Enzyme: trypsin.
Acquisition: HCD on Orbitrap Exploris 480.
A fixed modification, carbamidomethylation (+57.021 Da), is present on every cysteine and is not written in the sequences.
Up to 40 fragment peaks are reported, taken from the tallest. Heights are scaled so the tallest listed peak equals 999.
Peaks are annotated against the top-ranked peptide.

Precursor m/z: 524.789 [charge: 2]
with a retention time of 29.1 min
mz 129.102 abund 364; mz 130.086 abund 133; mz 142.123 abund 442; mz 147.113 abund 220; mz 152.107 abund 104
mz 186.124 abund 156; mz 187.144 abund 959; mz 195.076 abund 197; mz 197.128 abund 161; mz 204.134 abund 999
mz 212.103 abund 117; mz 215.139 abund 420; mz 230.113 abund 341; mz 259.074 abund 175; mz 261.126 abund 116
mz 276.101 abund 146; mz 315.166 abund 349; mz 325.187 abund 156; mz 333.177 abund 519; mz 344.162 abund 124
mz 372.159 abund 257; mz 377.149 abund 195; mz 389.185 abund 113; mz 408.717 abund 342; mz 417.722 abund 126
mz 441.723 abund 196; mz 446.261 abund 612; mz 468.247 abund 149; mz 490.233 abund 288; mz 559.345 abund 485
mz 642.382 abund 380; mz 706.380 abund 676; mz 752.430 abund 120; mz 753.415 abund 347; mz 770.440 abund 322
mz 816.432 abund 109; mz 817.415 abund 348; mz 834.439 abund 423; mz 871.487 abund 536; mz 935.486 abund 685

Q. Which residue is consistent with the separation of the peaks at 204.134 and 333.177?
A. The spacing of 129.043 matches glutamate (E), whose residue mass is 129.043.

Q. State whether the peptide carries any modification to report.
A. The answer is yes: oxidation on M4.

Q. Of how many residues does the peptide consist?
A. It contains 9 residues.

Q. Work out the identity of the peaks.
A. y1 147.113, y2 204.134, y3 333.177, y4 446.261, y5 559.345, y6 706.380, y7 834.439, y7 2+ 417.722, y8 935.486, y8 2+ 468.247, b2 215.139, b4 490.233, y1-H2O 129.102, y1-NH3 130.086, y2-H2O 186.124, y3-H2O 315.166, y6-CH4SO 642.382, y7-CH4SO 770.440, y7-H2O 816.432, y7-NH3 817.415, y7-H2O 2+ 408.717, y8-CH4SO 871.487, b2-H2O 197.128, b3-H2O 325.187, a2 187.144, internal TQ-H2O 212.103, internal TQ 230.113, internal M(ox)I 261.126, internal QM(ox) 276.101, internal TQM(ox) 377.149, internal QM(ox)I 389.185

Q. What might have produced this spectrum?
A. ITQM(ox)ILEGK [99%]

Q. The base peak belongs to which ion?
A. m/z 204.134 represents y2, namely the last 2 residues (GK), charge 1+.

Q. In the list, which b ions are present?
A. b2 and b4.